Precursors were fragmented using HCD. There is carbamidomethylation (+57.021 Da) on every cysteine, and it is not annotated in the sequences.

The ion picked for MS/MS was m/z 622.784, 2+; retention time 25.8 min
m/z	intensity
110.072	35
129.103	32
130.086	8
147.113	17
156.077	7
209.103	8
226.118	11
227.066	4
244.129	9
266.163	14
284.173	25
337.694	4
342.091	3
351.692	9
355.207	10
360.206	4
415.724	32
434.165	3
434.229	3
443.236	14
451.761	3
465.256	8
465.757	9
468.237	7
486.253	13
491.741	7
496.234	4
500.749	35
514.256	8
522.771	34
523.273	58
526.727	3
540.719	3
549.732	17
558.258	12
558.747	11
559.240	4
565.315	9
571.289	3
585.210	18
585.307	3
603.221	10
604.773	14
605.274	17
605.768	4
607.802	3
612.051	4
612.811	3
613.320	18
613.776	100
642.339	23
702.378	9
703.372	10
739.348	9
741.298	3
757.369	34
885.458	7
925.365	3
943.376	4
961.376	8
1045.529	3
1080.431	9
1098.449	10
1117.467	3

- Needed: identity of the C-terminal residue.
  Lysine, written K.

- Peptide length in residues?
  11 residues in total.

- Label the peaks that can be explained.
  y1 (147.11) | y2 (284.17) | y3 (355.21) | y4 (486.25) | y5 (585.31) | y6 (642.34) | y7 (757.37) | y8 (885.46) | y8^2+ (443.24) | y9^2+ (500.75) | y10^2+ (558.26) | b5 (603.22) | b9 (961.38) | b10 (1098.45) | b10^2+ (549.73) | y1-H2O (129.10) | y1-NH3 (130.09) | y2-H2O (266.16) | y4-H2O (468.24) | y7-H2O (739.35) | y8-H2O^2+ (434.23) | y9-H2O^2+ (491.74) | b2-H2O (227.07) | b3-H2O (342.09) | b5-H2O (585.21) | b7-H2O (741.30) | b9-H2O (943.38) | b10-H2O (1080.43) | b10-H2O^2+ (540.72) | precursor-H2O^2+ (613.78) | int. AH (209.10) | int. DK (244.13) | imm(H) (110.07)

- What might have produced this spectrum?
  EDDKDGVMAHK
ID confidence: high, 99%

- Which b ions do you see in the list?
  b5, b9 and b10.

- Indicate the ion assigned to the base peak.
  Peak m/z 613.776 -> precursor-H2O^2+: the whole peptide after loss of water.

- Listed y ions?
  y1, y2, y3, y4, y5, y6, y7, y8, y9 and y10.

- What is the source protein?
  Ubiquitin carboxyl-terminal hydrolase 9X (USP9X, Q93008), residues 496 to 506; it is shared, with other genes numbering 1.